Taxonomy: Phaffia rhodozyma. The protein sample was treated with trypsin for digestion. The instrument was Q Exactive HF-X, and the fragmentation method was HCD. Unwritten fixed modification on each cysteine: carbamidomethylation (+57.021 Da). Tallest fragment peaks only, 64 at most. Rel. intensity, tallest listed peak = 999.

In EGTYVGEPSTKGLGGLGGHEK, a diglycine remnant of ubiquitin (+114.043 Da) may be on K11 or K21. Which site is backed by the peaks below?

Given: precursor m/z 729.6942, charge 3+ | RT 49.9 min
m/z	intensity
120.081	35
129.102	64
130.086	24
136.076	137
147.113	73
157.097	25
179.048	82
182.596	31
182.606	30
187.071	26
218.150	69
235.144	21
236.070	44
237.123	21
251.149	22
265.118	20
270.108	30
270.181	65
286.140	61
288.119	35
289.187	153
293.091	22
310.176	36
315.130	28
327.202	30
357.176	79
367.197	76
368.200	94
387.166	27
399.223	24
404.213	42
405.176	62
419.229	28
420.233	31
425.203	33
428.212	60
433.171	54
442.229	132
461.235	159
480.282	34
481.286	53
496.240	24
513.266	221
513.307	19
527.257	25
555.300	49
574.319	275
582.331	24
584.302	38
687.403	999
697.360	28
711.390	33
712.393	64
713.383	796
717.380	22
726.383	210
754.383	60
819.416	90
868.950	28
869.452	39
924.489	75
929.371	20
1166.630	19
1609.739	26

Putting the modification on K11 matches y1 at 147.113, y7 at 697.360 and y10 at 924.489; putting it on K21 does not. Site = K11; peptide = EGTYVGEPSTK(+114.04)GLGGLGGHEK.

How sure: near certain, 99%
Peak labels: y1-18 (129.102); y1-17 (130.086); immonium Y (136.076); y1 (147.113); b2 (187.071); b3-18 (270.108); b3 (288.119); b4-18 (433.171); y5 (527.257); y7 (697.360); y14-18^2+ (717.380); y14^2+ (726.383); y8 (754.383); y16^2+ (819.416); y17^2+ (868.950); y17^2+ iso1 (869.452); y10 (924.489); y11 (1166.630)